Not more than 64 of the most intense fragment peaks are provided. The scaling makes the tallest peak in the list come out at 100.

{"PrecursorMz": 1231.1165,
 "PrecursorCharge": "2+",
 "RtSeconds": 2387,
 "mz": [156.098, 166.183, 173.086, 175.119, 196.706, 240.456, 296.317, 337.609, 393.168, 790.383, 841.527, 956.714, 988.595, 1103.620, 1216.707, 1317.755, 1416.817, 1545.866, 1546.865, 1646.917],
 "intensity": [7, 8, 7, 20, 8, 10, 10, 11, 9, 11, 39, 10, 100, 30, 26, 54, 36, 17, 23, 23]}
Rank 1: TGTDYNYTEVTIDFPTK[Carbamidomethyl]ALVR
How sure: less likely
Lower-ranked matches: -
Identified fragments:
175.12	y1
841.53	y7
988.60	y8
1103.62	y9
1216.71	y10
1317.76	y11
1416.82	y12
1545.87	y13
1546.87	y13 iso1
1646.92	y14

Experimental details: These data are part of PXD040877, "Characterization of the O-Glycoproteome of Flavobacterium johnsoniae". Sample species: Flavobacterium johnsoniae UW101. Sample conditions: strain: UW101; extract: SDS-PAGE gel bands, trypsin digest. The proteins underwent trypsin digestion. These spectra were measured on Orbitrap Fusion Lumos.